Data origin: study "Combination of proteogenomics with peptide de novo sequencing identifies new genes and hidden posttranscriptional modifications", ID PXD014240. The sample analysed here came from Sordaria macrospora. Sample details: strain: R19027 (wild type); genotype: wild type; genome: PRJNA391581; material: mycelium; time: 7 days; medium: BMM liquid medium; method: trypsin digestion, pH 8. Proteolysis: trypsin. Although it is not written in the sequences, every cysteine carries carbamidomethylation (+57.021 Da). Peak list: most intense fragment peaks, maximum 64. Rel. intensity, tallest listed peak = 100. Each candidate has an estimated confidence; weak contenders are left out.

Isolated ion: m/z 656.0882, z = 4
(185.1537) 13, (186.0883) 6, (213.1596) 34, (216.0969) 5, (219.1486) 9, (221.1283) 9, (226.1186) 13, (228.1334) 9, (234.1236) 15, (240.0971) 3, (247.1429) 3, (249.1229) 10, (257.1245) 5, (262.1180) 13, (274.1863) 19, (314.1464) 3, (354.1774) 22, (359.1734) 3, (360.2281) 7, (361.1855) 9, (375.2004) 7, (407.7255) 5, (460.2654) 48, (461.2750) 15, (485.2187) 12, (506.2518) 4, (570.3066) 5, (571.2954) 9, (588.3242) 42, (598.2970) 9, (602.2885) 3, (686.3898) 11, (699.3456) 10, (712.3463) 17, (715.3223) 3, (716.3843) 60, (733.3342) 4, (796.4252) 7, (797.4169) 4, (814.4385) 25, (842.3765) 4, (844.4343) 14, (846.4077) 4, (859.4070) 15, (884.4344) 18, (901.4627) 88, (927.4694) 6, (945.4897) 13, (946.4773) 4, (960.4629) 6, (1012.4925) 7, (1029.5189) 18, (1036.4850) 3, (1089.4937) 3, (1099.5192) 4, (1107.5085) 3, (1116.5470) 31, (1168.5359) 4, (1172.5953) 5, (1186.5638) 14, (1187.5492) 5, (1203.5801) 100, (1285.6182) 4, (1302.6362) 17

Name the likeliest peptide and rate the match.
- LVFTPQQMLNFVSSQGQQQWVR (99%)

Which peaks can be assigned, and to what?
- int(QG), 186.0883
- b2, 213.1596
- int(SQ), 216.0969
- int(VF-CO), 219.1486
- int(FT-CO), 221.1283
- int(PQ), 226.1186
- int(LN), 228.1334
- int(NF-CO), 234.1236
- int(VF), 247.1429
- int(FT), 249.1229
- int(QQ), 257.1245
- int(NF), 262.1180
- y2, 274.1863
- int(QGQ), 314.1464
- int(PQQ), 354.1774
- int(MLN), 359.1734
- b3, 360.2281
- int(NFV), 361.1855
- int(LNF), 375.2004
- y3, 460.2654
- b4, 461.2750
- int(PQQM), 485.2187
- y4-NH3, 571.2954
- y4, 588.3242
- int(PQQML), 598.2970
- y10^2+, 602.2885
- b6, 686.3898
- y5-NH3, 699.3456
- int(PQQMLN), 712.3463
- y5, 716.3843
- b7-H2O, 796.4252
- b7-NH3, 797.4169
- b7, 814.4385
- y6, 844.4343
- y7-NH3, 884.4344
- y7, 901.4627
- b8-H2O, 927.4694
- b8, 945.4897
- y8-NH3, 1012.4925
- y8, 1029.5189
- y9-NH3, 1099.5192
- y9, 1116.5470
- b10, 1172.5953
- y10-NH3, 1186.5638
- y10, 1203.5801
- y11-NH3, 1285.6182
- y11, 1302.6362

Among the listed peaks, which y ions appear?
y2, y3, y4, y5, y6, y7, y8, y9, y10 and y11.